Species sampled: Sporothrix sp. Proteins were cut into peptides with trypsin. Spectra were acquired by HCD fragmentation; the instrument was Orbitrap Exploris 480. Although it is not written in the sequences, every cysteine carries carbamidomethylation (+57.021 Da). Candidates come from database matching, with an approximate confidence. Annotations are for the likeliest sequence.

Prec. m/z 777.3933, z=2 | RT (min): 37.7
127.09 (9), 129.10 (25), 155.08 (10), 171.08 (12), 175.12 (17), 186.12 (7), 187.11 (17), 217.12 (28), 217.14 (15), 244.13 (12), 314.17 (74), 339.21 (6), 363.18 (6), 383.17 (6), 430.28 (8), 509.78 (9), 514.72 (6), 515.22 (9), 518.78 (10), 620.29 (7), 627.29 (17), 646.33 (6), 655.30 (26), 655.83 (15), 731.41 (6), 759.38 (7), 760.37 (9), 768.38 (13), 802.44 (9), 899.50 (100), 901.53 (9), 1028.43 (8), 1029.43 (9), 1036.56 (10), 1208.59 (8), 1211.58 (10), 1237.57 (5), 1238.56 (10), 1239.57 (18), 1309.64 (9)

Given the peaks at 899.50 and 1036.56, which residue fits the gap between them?
Gap 137.06: histidine (H), residue mass 137.06.

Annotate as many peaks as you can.
175.12 is y1 +R, 430.28 is y4 +AIA, 731.41 is y7 +TAE, 802.44 is y8 +A, 899.50 is y9 +P, 1036.56 is y10 +H, 518.78 is y10++, 1208.59 is y12 +GD, 1309.64 is y13 +T, 509.78 is y10-H2O++, 646.33 is y13-H2O++, 217.14 is a2, 768.38 is precursor-H2O++, 244.13 is internal ATA, 314.17 is internal EAI

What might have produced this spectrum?
- MLTGDHPATAEAIAR: high, 99%

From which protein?
Potassium/sodium eff (cta3, A0ABP0ATV3, Sporothrix eucalyptigena), residues 686 to 700 (not unique: other genes encoding it, 1).